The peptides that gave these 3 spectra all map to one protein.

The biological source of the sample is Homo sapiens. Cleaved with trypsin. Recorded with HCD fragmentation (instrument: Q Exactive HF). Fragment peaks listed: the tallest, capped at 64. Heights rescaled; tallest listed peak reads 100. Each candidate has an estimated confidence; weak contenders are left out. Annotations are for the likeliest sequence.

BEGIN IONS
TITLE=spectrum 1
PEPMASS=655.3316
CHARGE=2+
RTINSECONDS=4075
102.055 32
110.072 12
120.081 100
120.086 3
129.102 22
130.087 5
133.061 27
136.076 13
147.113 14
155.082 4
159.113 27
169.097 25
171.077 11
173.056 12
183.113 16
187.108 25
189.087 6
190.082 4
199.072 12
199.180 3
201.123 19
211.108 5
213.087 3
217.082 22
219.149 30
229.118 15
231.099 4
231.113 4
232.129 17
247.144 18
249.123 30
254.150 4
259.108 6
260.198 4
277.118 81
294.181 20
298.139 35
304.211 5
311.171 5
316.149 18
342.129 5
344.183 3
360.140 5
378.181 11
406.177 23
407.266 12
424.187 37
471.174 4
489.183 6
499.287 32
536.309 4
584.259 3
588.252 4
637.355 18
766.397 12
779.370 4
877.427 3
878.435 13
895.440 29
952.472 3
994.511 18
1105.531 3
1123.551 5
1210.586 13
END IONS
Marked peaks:
147.113	y1
294.181	y2
407.266	y3
536.309	y4
637.355	y5
766.397	y6
895.440	y7
994.511	y8
1123.551	y9
1210.586	y10
187.108	b2
316.149	b3
129.102	y1-H2O
130.087	y1-NH3
877.427	y7-H2O
1105.531	y9-H2O
169.097	b2-H2O
298.139	b3-H2O
159.113	a2
342.129	int. EET-H2O
344.183	int. TEI
360.140	int. EET
489.183	int. EETE
102.055	Imm-E
120.081	Imm-F
Top hit: VSEVEETEIFK, very high

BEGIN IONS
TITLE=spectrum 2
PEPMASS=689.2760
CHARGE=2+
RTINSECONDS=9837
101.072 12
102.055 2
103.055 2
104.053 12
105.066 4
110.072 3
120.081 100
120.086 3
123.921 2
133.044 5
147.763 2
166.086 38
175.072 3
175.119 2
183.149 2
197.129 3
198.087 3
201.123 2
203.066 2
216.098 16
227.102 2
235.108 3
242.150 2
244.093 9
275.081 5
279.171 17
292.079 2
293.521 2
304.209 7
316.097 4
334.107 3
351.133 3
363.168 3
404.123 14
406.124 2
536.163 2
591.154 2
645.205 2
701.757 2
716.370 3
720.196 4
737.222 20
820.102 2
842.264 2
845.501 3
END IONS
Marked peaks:
166.086	y1
279.171	y2
203.066	b2
334.107	b3
737.222	b6
316.097	b3-H2O
591.154	b5-NH3
720.196	b6-NH3
175.072	a2
198.087	int. SQ-H2O
216.098	int. SQ
235.108	int. FS
242.150	int. QI
244.093	int. NE
275.081	int. C(+57.02)N
292.079	int. MC(+57.02)
363.168	int. FSQ
404.123	int. C(+57.02)NE
406.124	int. MC(+57.02)N
101.072	Imm-Q
102.055	Imm-E
104.053	Imm-M
120.081	Imm-F
133.044	Imm-C(cam)
Top hit: DSMC(+57.02)NEFSQIF, very high

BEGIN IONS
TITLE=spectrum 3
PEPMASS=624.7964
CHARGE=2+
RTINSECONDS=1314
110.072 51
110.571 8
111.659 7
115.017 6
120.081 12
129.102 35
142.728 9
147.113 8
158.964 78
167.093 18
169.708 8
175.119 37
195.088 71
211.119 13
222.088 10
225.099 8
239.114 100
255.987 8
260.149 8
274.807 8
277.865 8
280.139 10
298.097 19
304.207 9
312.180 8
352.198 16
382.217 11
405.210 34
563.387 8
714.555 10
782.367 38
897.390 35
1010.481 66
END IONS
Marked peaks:
175.119	y1
405.210	y3
782.367	y6
897.390	y7
1010.481	y8
239.114	b2
352.198	b3
211.119	a2
110.072	Imm-H
Top hit: THLDYVDTER, very high

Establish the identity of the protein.
Exportin-1 (XPO1, O14980).

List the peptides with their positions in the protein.
DSMCNEFSQIF (196-206), VSEVEETEIFK (357-367), THLDYVDTER (465-474).

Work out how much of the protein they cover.
They account for 32 of the protein's 1071 residues (3%).